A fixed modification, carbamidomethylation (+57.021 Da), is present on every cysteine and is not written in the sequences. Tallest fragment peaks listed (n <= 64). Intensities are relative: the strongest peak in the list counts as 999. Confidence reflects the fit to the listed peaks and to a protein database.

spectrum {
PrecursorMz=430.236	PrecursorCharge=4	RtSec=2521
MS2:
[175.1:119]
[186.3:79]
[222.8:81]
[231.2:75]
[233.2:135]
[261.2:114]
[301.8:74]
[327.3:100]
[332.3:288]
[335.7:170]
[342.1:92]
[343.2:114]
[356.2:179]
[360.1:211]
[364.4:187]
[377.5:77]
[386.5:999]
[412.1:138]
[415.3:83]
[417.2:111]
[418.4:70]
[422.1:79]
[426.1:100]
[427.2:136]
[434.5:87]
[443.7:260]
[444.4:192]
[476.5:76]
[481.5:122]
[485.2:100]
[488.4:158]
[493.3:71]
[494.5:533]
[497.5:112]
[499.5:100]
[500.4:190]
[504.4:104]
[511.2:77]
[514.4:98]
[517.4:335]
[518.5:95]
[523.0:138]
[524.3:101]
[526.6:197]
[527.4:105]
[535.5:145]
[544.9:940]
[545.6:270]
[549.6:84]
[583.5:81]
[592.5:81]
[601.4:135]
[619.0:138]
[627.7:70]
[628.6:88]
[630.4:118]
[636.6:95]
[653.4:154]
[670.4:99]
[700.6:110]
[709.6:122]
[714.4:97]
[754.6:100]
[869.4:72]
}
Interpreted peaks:
- 386.5: y6++
- 544.9: y9++
- 494.5: y8++
- 517.4: b5+
- 443.7: y7++
- 444.4: y3+
- 601.4: y10++
- 175.1: y1+
- 630.4: b6+
- 670.4: y5+
- 518.5: b5+ isotope
- 222.8: y3++
- 186.3: b2+
- 869.4: y7-NH3+
What it could be:
1. GKPYAITTDTPELRR - near certain
Modified residues: none; Backbone bonds with an ion: 9 of 14; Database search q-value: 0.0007; Organism: Pogona vitticeps; Neutral mass: 1716.915 Da; Order not shown by the fragments: G1-K2, P3-A5, P11-E12, L13-R14

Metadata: The sample comes from Pogona vitticeps. Digestion was done with trypsin. MS used: Orbitrap Fusion Lumos. Expect fragment mass errors of up to 0.5 m/z.